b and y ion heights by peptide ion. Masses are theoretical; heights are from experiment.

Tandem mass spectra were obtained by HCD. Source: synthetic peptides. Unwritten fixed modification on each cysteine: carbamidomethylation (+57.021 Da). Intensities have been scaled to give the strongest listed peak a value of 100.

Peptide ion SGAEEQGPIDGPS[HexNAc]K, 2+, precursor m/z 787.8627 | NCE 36
- 145.061;71 "b2"
- 147.113;14 "y1"
- 216.098;100 "b3"
- 345.140;66 "b4"
- 474.183;41 "b5"
- 591.298;11 "y4"
- 602.242;46 "b6"
- 659.263;37 "b7"
- 756.316;3 "b8"
- 869.400;23 "b9"
- 973.484;10 "y8"
- 984.427;68 "b10"
- 1041.448;9 "b11"

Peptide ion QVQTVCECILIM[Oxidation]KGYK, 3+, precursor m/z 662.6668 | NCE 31
- 147.113;24 "y1"
- 228.134;42 "b2"
- 310.176;6 "y2"
- 356.193;10 "b3"
- 367.198;40 "y3"
- 378.210;6 "y6 2+"
- 434.752;18 "y7 2+"
- 495.293;27 "y4"
- 571.309;15 "y9 2+"
- 635.830;12 "y10 2+"
- 642.328;60 "y5"
- 715.846;99 "y11 2+"
- 716.340;99 "b6"
- 755.412;74 "y6"
- 765.380;40 "y12 2+"
- 815.904;57 "y13 2+"
- 868.496;100 "y7"
- 879.933;21 "y14 2+"
- 981.580;24 "y8"
- 1141.611;23 "y9"
- 1270.653;13 "y10"
- 1430.684;5 "y11"

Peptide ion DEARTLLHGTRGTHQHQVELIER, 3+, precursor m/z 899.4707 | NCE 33
- 175.119;100 "y1"
- 245.077;15 "b2"
- 287.135;7 "b5 2+"
- 304.162;7 "y2"
- 400.219;7 "b7 2+"
- 417.246;9 "y3"
- 472.215;11 "b4"
- 530.330;35 "y4"
- 625.834;9 "b11 2+"
- 723.876;9 "y12 2+"
- 758.441;13 "y6"
- 773.398;18 "b14 2+"
- 837.427;18 "b15 2+"
- 880.961;22 "y15 2+"
- 886.499;22 "y7"
- 905.956;16 "b16 2+"
- 949.491;38 "y16 2+"
- 1006.033;22 "y17 2+"
- 1023.558;24 "y8"
- 1062.575;18 "y18 2+"
- 1084.041;25 "b19 2+"
- 1113.099;33 "y19 2+"
- 1140.583;13 "b20 2+"
- 1261.647;16 "b22 2+"

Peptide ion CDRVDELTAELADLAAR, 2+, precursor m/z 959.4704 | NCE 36
- 175.119;35 "y1"
- 246.156;3 "y2"
- 276.065;8 "b2"
- 317.193;9 "y3"
- 430.277;100 "y4"
- 432.166;12 "b3"
- 545.304;4 "y5"
- 595.261;9 "b10 2+"
- 616.341;3 "y6"
- 646.261;49 "b5"
- 651.803;4 "b11 2+"
- 729.425;20 "y7"
- 744.835;3 "b13 2+"
- 775.304;13 "b6"
- 821.942;42 "y15 2+"
- 858.468;4 "y8"
- 888.388;4 "b7"
- 929.505;17 "y9"
- 989.436;5 "b8"
- 1030.553;22 "y10"
- 1060.473;4 "b9"
- 1143.637;19 "y11"
- 1189.515;22 "b10"
- 1272.679;35 "y12"
- 1387.706;21 "y13"
- 1486.775;8 "y14"
- 1488.663;47 "b13"

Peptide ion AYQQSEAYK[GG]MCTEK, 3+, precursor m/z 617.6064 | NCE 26
- 147.113;18 "y1"
- 235.108;62 "b2"
- 276.155;7 "y2"
- 363.166;13 "b3"
- 377.203;14 "y3"
- 455.710;26 "y6 2+"
- 491.225;8 "b4"
- 537.234;82 "y4"
- 572.760;31 "y8 2+"
- 637.281;7 "y9 2+"
- 668.274;100 "y5"
- 680.797;45 "y10 2+"
- 707.299;7 "b6"
- 744.827;45 "y11 2+"
- 778.337;9 "b7"
- 808.856;95 "y12 2+"
- 890.387;21 "y13 2+"
- 910.412;58 "y6"
- 941.400;6 "b8"
- 1073.475;39 "y7"
- 1144.513;28 "y8"
- 1273.555;8 "y9"
- 1360.587;21 "y10"

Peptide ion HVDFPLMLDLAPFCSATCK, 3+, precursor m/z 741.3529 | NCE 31
- 147.113;5 "y1"
- 237.135;4 "b2"
- 298.645;8 "b5 2+"
- 307.143;5 "y2"
- 352.162;3 "b3"
- 355.187;4 "b6 2+"
- 408.191;10 "y3"
- 420.707;15 "b7 2+"
- 437.183;1 "y7 2+"
- 477.249;8 "b8 2+"
- 479.228;5 "y4"
- 485.710;33 "y8 2+"
- 499.230;18 "b4"
- 521.228;7 "y9 2+"
- 534.763;5 "b9 2+"
- 566.260;9 "y5"
- 596.283;2 "b5"
- 635.284;1 "y11 2+"
- 709.367;53 "b6"
- 726.291;19 "y6"
- 840.407;36 "b7"
- 873.359;11 "y7"
- 953.491;5 "b8"
- 970.412;100 "y8"
- 1041.449;17 "y9"
- 1068.518;52 "b9"
- 1154.533;3 "y10"
- 1181.602;4 "b10"
- 1252.639;10 "b11"
- 1269.560;4 "y11"

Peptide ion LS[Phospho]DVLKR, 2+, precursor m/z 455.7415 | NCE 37
- 175.119;86 "y1"
- 258.187;22 "y4 2+"
- 303.214;42 "y2"
- 315.700;1 "y5 2+"
- 416.298;93 "y3"
- 515.366;100 "y4"
- 630.393;12 "y5"

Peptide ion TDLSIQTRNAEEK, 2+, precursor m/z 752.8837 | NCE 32
- 147.113;30 "y1"
- 217.082;45 "b2"
- 276.155;44 "y2"
- 330.166;23 "b3"
- 405.198;6 "y3"
- 417.198;27 "b4"
- 476.235;7 "y4"
- 488.246;3 "y8 2+"
- 515.270;2 "b9 2+"
- 530.282;3 "b5"
- 544.788;13 "y9 2+"
- 550.788;4 "b10 2+"
- 588.304;34 "y10 2+"
- 590.278;8 "y5"
- 615.310;2 "b11 2+"
- 644.846;100 "y11 2+"
- 658.341;3 "b6"
- 679.831;2 "b12 2+"
- 702.360;17 "y12 2+"
- 746.379;12 "y6"
- 847.427;35 "y7"
- 915.489;7 "b8"
- 975.485;60 "y8"
- 1029.532;13 "b9"
- 1088.569;32 "y9"
- 1100.569;11 "b10"
- 1175.601;48 "y10"
- 1229.612;50 "b11"
- 1288.686;8 "y11"
- 1358.655;29 "b12"

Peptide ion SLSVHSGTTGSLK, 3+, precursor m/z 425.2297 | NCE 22
- 201.123;13 "b2"
- 444.233;20 "y9 2+"
- 493.767;3 "y10 2+"
- 537.283;100 "y11 2+"
- 593.825;6 "y12 2+"
- 663.367;2 "y7"
- 750.399;4 "y8"

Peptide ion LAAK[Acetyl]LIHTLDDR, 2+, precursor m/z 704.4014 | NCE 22
- 175.119;21 "y1"
- 290.146;100 "y2"
- 426.271;19 "b4"
- 518.257;8 "y4"
- 539.355;22 "b5"
- 576.822;13 "y9 2+"
- 612.341;59 "y10 2+"
- 619.305;24 "y5"
- 647.859;19 "y11 2+"
- 652.439;27 "b6"
- 756.363;46 "y6"
- 789.498;16 "b7"
- 869.448;35 "y7"
- 890.546;6 "b8"
- 982.532;32 "y8"
- 1118.657;79 "b10"
- 1233.684;22 "b11"

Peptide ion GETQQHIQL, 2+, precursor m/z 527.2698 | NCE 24
- 132.102;25 "y1"
- 187.071;76 "b2"
- 260.160;35 "y2"
- 288.119;24 "b3"
- 373.245;8 "y3"
- 383.714;7 "y6 2+"
- 397.693;10 "b7 2+"
- 416.178;6 "b4"
- 434.238;100 "y7 2+"
- 461.723;85 "b8 2+"
- 498.759;3 "y8 2+"
- 510.303;22 "y4"
- 544.236;5 "b5"
- 638.362;40 "y5"
- 681.295;15 "b6"
- 766.421;39 "y6"
- 794.379;61 "b7"
- 867.468;88 "y7"
- 922.438;33 "b8"

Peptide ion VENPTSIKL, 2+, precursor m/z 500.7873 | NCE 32
- 132.102;18 "y1"
- 229.118;100 "b2"
- 260.197;44 "y2"
- 329.710;20 "y6 2+"
- 343.161;13 "b3"
- 373.281;8 "y3"
- 460.313;16 "y4"
- 561.361;11 "y5"
- 658.413;85 "y6"
- 772.456;72 "y7"
- 901.499;35 "y8"

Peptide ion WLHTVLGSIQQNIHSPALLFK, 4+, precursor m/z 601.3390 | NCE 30
- 147.113;63 "y1"
- 294.181;61 "y2"
- 407.265;12 "y3"
- 437.230;14 "b3"
- 456.769;12 "y8 2+"
- 503.624;12 "y13 3+"
- 538.277;37 "b4"
- 570.332;18 "y10 2+"
- 634.362;49 "y11 2+"
- 637.346;75 "b5"
- 688.439;35 "y6"
- 698.391;100 "y12 2+"
- 750.430;20 "b6"
- 754.933;49 "y13 2+"
- 807.451;18 "b7"
- 826.960;57 "y15 2+"
- 894.483;71 "b8"
- 912.530;47 "y8"

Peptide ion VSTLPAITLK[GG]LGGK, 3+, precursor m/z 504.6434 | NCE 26
- 147.113;1 "y1"
- 187.108;15 "b2"
- 204.134;3 "y2"
- 261.156;7 "y3"
- 288.155;2 "b3"
- 374.240;12 "y4"
- 401.239;3 "b4"
- 415.758;9 "y7 2+"
- 472.300;2 "y8 2+"
- 556.345;100 "y10 2+"
- 569.329;6 "b6"
- 612.887;12 "y11 2+"
- 616.378;13 "y5"
- 663.411;9 "y12 2+"
- 682.413;2 "b7"
- 706.927;17 "y13 2+"
- 729.462;9 "y6"
- 830.509;14 "y7"
- 943.594;3 "y8"
- 1014.631;1 "y9"
- 1111.683;9 "y10"